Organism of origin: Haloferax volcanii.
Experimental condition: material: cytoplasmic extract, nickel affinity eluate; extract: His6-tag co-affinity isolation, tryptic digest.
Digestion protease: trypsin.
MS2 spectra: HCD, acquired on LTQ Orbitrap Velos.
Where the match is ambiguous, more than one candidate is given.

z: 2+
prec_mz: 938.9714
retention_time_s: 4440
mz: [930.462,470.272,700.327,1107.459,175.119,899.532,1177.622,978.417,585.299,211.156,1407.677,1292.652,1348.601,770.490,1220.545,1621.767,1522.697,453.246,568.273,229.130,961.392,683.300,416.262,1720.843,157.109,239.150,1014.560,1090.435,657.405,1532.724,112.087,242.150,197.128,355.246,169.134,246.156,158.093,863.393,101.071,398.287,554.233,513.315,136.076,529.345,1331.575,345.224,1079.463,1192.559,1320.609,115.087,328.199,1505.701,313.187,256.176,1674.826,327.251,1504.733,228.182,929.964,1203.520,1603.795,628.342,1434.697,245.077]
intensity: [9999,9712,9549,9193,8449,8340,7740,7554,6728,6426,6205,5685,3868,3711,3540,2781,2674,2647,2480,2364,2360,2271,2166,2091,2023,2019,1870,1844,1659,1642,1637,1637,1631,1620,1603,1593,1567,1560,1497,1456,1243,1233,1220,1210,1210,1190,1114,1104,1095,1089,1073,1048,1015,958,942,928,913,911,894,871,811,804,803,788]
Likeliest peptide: RVVDDDYDEIQIAVAR - 0.99
Formula: C80H129N23O29 | Mass error: -2.3 ppm | Cleavages seen: 15 of 15 | Protein: Molybdenum cofactor biosynthesis protein (JK351_04385, A0A8T5CVB5) | Observed mass: 1875.928 Da | Stretches of unproven order: none
Peak assignments: {"101.07": "imm. Q", "112.09": "imm. R-17", "136.08": "imm. Y", "157.11": "y1-18", "158.09": "y1-17", "175.12": "y1", "228.18": "a2", "229.13": "y2-17", "239.15": "b2-17", "242.15": "int(IQ)", "245.08": "int(DE)", "246.16": "y2", "256.18": "b2", "313.19": "int(QIA)", "327.25": "a3", "328.20": "y3-17", "345.22": "y3", "355.25": "b3", "416.26": "y4", "453.25": "b4-17", "470.27": "b4", "529.35": "y5", "554.23": "b9(2+)", "568.27": "b5-17", "585.30": "b5", "657.41": "y6", "683.30": "b6-17", "700.33": "b6", "770.49": "y7", "863.39": "b7", "899.53": "y8", "929.96": "prec-18(2+)", "930.46": "prec-17(2+)", "961.39": "b8-17", "978.42": "b8", "1014.56": "y9", "1079.46": "a9", "1090.44": "b9-17", "1107.46": "b9", "1177.62": "y10", "1203.52": "b10-17", "1220.55": "b10", "1292.65": "y11", "1320.61": "a11", "1331.58": "b11-17", "1348.60": "b11", "1407.68": "y12", "1504.73": "a13", "1522.70": "y13", "1532.72": "b13", "1621.77": "y14", "1720.84": "y15"}